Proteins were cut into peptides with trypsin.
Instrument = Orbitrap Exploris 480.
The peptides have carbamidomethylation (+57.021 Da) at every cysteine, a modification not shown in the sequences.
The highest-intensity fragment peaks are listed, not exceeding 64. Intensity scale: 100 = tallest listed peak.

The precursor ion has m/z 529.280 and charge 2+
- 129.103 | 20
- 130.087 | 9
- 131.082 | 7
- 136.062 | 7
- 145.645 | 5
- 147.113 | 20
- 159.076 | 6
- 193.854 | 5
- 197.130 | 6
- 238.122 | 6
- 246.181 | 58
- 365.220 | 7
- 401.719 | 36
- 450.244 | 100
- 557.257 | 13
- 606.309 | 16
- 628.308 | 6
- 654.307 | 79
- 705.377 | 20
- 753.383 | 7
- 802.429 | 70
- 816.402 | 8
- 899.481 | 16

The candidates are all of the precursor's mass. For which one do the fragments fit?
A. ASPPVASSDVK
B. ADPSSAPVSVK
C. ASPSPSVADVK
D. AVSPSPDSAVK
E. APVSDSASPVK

Best fit: A
b and y ions that find a matching peak: 9 for A, 2 for B, 7 for C, 3 for D and 3 for E.

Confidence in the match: 99%
Ion assignments: 450.244 -> y9²⁺, 802.429 -> y8, 246.181 -> y2, 401.719 -> y8²⁺, 705.377 -> y7, 147.113 -> y1, 129.103 -> y1-H2O, 606.309 -> y6, 899.481 -> y9, 557.257 -> internal PVASSD, 130.087 -> y1-NH3, 131.082 -> a2, 365.220 -> internal PPVA, 159.076 -> b2, 197.130 -> internal PV, 238.122 -> b3-H2O